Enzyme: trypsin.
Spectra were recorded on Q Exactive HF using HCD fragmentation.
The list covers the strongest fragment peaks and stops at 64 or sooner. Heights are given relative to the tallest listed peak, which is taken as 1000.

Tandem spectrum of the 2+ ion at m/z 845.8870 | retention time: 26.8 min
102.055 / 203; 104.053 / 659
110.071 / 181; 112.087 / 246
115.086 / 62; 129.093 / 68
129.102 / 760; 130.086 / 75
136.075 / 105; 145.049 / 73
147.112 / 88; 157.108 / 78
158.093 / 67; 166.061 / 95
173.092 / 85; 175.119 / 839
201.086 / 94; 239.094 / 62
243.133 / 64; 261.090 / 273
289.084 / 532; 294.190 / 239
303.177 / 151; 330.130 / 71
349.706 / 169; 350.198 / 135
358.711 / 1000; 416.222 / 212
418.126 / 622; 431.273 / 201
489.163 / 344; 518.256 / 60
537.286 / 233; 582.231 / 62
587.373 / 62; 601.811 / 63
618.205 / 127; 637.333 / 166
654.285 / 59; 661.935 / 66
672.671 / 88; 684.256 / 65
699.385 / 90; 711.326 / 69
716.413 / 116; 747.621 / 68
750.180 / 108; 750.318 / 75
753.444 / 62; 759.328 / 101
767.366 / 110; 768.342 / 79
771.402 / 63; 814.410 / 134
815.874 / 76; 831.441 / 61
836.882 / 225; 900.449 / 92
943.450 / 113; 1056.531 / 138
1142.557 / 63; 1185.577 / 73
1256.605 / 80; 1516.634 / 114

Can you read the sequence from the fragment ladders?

Converting the precursor at m/z 845.8870 (2+) to neutral mass gives 1689.759 Da.

Starting from water plus a proton (19.018), the y series reads from the C-terminus:
y1 175.119: +156.101 = R
y2 303.177: +128.058 = Q
y3 431.273: +128.096 = K
y4 587.373: +156.100 = R
y5 716.413: +129.040 = E
y6 831.441: +115.028 = D
The whole peptide (MH+) lies 859.33 above the last y ion, matching an unassigned stretch

From a start of one proton (1.007), the b ions read from the N-terminal end:
b2 289.084: +288.077 = a gap that could be C(+57.02) + Q
b3 418.126: +129.042 = E
b4 489.163: +71.037 = A
b5 618.205: +129.042 = E

Between the cleavages of b 618.205 and y 831.441, by the precursor mass: 242.13 = a gap that could be E + L/I, or K + N

Result: {288.077}EAE{242.13}DERKQR, incomplete where a mass is shown.

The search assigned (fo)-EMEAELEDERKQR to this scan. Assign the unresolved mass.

- (fo)-EM: calculated 288.078, observed 288.077
- LE: calculated 242.127, observed 242.13
The peptide's calculated mass is 1689.763 Da.

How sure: probable
Peak identities:
* 102.055 = imm. E
* 104.053 = imm. M
* 112.087 = imm. R-NH3
* 157.108 = y1-H2O
* 158.093 = y1-NH3
* 173.092 = internal EA-CO
* 175.119 = y1
* 201.086 = internal EA
* 243.133 = internal EL
* 261.090 = a2
* 289.084 = b2
* 303.177 = y2
* 330.130 = internal EAE
* 416.222 = y6²⁺
* 418.126 = b3
* 431.273 = y3
* 489.163 = b4
* 537.286 = y8²⁺
* 587.373 = y4
* 601.811 = y9²⁺
* 618.205 = b5
* 699.385 = y5-NH3
* 716.413 = y5
* 750.318 = b12-NH3²⁺
* 767.366 = y12²⁺
* 814.410 = y6-NH3
* 831.441 = y6
* 836.882 = precursor-H2O²⁺
* 943.450 = y7-NH3
* 1056.531 = y8-NH3
* 1185.577 = y9-NH3